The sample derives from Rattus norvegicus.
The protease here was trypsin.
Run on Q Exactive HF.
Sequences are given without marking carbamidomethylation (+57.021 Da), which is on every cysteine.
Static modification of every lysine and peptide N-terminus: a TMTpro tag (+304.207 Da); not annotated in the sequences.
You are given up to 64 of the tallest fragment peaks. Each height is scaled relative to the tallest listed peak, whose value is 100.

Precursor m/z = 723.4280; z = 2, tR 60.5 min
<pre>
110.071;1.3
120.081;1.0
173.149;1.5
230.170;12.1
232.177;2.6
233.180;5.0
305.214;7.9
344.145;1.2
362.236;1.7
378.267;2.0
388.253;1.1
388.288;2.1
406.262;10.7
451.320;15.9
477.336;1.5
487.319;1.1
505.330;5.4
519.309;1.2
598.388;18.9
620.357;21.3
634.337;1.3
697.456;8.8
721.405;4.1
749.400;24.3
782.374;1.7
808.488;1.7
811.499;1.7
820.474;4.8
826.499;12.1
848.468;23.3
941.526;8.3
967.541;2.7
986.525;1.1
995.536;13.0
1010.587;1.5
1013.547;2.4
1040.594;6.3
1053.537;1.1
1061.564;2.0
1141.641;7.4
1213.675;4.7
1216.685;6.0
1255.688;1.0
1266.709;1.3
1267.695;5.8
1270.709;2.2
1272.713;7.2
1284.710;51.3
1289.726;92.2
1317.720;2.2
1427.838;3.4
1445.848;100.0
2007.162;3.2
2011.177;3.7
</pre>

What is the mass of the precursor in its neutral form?
1444.841 Da, obtained as 2 × (m/z − 1.00728).

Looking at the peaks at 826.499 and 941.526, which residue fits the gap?
Peak-to-peak difference 115.027; matches aspartate (D), residue mass 115.027.

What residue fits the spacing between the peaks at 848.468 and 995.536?
The gap equals 147.068 and corresponds to phenylalanine (F), which has a residue mass of 147.068.

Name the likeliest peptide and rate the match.
TVDEVFK
Certainty: 0.99

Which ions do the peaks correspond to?
- 451.320: y1
- 598.388: y2
- 697.456: y3
- 826.499: y4
- 941.526: y5
- 1040.594: y6
- 406.262: b1
- 505.330: b2
- 620.357: b3
- 749.400: b4
- 848.468: b5
- 995.536: b6
- 808.488: y4-H2O
- 487.319: b2-H2O
- 378.267: a1
- 477.336: a2
- 721.405: a4
- 820.474: a5
- 967.541: a6
- 1445.848: precursor
- 344.145: int. VDE
- 120.081: immonium F
- 305.214: intact tag

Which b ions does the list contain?
b1, b2, b3, b4, b5 and b6.